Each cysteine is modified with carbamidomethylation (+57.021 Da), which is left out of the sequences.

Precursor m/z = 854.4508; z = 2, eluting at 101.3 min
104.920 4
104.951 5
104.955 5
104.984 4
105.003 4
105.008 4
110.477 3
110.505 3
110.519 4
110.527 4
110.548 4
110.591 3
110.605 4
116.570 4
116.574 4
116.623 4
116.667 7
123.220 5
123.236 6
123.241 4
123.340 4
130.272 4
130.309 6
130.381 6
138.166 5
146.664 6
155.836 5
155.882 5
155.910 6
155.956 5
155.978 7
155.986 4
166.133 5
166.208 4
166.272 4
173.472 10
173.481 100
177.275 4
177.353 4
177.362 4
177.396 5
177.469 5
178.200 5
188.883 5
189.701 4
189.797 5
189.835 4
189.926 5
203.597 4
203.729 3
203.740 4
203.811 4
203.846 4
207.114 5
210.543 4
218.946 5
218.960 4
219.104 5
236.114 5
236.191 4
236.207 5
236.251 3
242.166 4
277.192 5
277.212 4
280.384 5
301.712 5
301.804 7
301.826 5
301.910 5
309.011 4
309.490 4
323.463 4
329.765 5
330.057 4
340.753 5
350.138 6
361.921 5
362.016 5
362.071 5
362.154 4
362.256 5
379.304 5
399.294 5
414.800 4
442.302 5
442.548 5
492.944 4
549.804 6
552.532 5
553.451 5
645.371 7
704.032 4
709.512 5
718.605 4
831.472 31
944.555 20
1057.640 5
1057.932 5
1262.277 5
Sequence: SFDEATLLSVGNVLSR
Match probability: 0.90
Calculated mass: 1706.8839 Da | Precursor mass error: +1.8 ppm | Matched intensity: 12% | Bonds covered: 5 of 15 | Measured neutral mass: 1706.887 Da | Order not fixed by the main ion series: S1-D3, E4-T6, S9-V10, G11-R16
Peak annotations: a2 207.114 | b3 350.138 | y6 645.371 | y8 831.472 | y9 944.555 | y10 1057.640

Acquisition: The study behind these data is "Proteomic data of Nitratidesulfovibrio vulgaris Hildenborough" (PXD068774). Source organism: Nitratidesulfovibrio vulgaris str. Hildenborough. The sample: strain: Hildenborough DSM 644; material: whole cell pellet; treatment: no sulfamethoxazole; dose: 0 µM; medium: hydrogen, acetate, sulfate; time: day 31, late stationary phase; extract: tryptic digest of crude extract. Protein cleavage by trypsin. Instrument used: Orbitrap Fusion. Fragmentation used: HCD.